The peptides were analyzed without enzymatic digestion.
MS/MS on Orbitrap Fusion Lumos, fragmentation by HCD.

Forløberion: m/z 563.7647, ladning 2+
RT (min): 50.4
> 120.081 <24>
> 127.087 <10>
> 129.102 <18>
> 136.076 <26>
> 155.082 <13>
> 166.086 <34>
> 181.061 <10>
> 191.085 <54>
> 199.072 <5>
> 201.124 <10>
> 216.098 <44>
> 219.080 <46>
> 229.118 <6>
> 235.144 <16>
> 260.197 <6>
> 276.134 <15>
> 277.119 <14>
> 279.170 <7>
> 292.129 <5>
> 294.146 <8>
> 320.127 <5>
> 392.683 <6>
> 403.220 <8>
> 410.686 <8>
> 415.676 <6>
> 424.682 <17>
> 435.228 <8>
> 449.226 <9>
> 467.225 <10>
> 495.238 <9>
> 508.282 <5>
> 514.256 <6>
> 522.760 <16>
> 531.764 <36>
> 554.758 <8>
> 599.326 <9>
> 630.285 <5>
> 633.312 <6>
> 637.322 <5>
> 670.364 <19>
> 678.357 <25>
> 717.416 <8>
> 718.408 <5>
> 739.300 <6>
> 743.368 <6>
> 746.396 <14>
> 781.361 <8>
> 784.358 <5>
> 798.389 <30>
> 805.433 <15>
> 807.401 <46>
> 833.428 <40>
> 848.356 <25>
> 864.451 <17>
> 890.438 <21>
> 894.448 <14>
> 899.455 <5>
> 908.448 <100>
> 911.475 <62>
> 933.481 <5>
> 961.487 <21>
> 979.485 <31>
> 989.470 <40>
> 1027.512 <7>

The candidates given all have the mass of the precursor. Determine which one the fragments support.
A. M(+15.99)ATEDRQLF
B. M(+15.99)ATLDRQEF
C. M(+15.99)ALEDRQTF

A. Matched b and y ions by option: 10 for A, 6 for B and 4 for C.

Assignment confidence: 99%
Assigned peaks: 120.08 -> immonium F, 155.08 -> b(2)-CH4SO, 166.09 -> y(1), 191.09 -> a(2), 219.08 -> b(2), 279.17 -> y(2), 292.13 -> a(3), 320.13 -> b(3), 415.68 -> b(7)-H2O^2, 424.68 -> b(7)^2, 531.76 -> precursor-CH4SO^2, 554.76 -> precursor-H2O^2, 678.36 -> y(5), 784.36 -> b(7)-CH4SO, 807.40 -> y(6), 848.36 -> b(7), 890.44 -> y(7)-H2O, 908.45 -> y(7), 979.49 -> y(8)
Likely interfering peptide: SQINRAYQF (2+, m/z 563.79): 216.10 -> b(2), 294.15 -> y(2), 599.33 -> b(5), 670.36 -> b(6), 798.39 -> y(6), 833.43 -> b(7), 911.48 -> y(7), 961.49 -> b(8)